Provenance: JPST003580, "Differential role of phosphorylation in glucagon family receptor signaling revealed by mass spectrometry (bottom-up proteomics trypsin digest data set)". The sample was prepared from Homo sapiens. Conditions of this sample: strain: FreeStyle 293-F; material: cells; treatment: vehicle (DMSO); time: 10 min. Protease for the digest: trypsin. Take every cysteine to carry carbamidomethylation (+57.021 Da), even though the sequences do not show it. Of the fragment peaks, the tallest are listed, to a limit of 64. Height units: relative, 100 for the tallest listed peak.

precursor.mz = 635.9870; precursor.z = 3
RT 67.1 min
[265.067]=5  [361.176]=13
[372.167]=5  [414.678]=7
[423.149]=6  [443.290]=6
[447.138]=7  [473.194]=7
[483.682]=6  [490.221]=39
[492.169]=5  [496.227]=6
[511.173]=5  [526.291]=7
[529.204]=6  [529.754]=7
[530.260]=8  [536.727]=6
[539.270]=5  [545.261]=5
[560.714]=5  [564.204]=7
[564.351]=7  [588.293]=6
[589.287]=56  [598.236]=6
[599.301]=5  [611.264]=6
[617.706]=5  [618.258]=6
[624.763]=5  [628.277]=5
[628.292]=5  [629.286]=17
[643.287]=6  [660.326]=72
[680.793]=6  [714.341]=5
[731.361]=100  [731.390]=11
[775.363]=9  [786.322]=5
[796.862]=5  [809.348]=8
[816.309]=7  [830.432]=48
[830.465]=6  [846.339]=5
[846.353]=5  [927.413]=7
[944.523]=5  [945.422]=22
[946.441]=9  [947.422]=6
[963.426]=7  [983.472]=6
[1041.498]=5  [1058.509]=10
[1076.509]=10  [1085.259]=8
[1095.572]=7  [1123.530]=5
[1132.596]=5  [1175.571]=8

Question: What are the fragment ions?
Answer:
mz,ion
361.18,y3 +EGR
490.22,y4 +E
589.29,y5 +V
660.33,y6 +A
731.36,y7 +A
830.43,y8 +V
628.29,b6
775.36,b7 +F
963.43,b9 +ST
1076.51,b10 +I
1175.57,b11 +V
473.19,y4-NH3
643.29,y6-NH3
714.34,y7-NH3
496.23,b5-H2O
611.26,b6-NH3
945.42,b9-H2O
1058.51,b10-H2O
492.17,internal DDNF

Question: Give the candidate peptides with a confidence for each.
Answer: VLADDNFSTIVAAVEEGR, probability 99%

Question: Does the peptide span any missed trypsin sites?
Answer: Zero.

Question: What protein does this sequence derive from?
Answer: Sarcoplasmic/endoplasmic reticulum calcium ATPase 1 (ATP2A1, O14983), residues 734 to 751 (not unique: other genes encoding it, 1).

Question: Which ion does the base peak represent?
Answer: The ion at m/z 731.361 is y7, corresponding to the last 7 residues (AAVEEGR), charge 1+.